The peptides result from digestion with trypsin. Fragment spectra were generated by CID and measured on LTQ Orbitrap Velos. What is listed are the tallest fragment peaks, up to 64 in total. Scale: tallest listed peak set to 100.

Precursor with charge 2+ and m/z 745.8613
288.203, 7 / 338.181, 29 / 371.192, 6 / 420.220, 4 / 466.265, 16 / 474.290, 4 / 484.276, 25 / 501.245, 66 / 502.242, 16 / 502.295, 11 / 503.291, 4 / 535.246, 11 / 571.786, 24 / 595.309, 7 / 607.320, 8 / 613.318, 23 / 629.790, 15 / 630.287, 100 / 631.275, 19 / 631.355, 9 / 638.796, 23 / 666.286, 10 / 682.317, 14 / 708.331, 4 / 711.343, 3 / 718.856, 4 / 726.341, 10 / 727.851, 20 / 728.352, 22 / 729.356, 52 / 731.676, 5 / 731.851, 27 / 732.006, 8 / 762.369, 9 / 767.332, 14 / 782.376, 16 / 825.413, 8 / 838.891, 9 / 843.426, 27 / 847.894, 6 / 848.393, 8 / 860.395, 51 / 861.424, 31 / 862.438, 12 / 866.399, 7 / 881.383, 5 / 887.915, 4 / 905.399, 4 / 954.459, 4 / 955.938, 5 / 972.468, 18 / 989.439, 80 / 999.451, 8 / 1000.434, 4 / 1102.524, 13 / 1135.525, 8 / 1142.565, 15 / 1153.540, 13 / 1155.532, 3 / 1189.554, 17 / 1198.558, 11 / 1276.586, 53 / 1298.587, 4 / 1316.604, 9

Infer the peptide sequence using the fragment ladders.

The uncharged mass of the precursor at m/z 745.8613 (2+) is 1489.708 Da.

Series: y; read from: C-terminus; start: water plus a proton (19.018):
y2 338.181: +319.163 = a gap that fits R + Y (order open)
y3 501.245: +163.064 = Y
y4 630.287: +129.042 = E
y5 729.356: +99.069 = V
y6 860.395: +131.039 = M
y7 989.439: +129.044 = E
y8 1102.524: +113.085 = L/I
y9 1189.554: +87.030 = S
y10 1276.586: +87.032 = S
What remains between the final y ion and the whole peptide (MH+)? 214.13 = a gap that fits L/I + T (order open)

Stepping through the b ions from the N-terminus, beginning from a proton (1.007):
b 762.369: +761.362 = a stretch that the mass alone does not identify
b 1153.540: +391.171 = a stretch that the mass alone does not identify
b 1316.604: +163.064 = Y
Step from the last b ion to MH+ less water: 156.10 = R

Reading, N- to C-terminus: [gap 214.13]SSLEMVEYYR (unresolved stretches are given as masses). L is written for L/I.

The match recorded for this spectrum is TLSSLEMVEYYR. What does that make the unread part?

214.13: TL, 214.132 by calculation
Whole peptide: calculated 1489.712 Da, measured 1489.708.

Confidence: 99%
Marked peaks: 338.181 y2, 371.192 b4-H2O, 484.276 b5-H2O, 501.245 y3, 613.318 b6-H2O, 629.790 y10-H2O²⁺, 630.287 y4, 638.796 y10²⁺, 711.343 y5-H2O, 729.356 y5, 762.369 b7, 843.426 b8-H2O, 860.395 y6, 972.468 b9-H2O, 989.439 y7, 1102.524 y8, 1135.525 b10-H2O, 1153.540 b10, 1189.554 y9, 1276.586 y10, 1298.587 b11-H2O, 1316.604 b11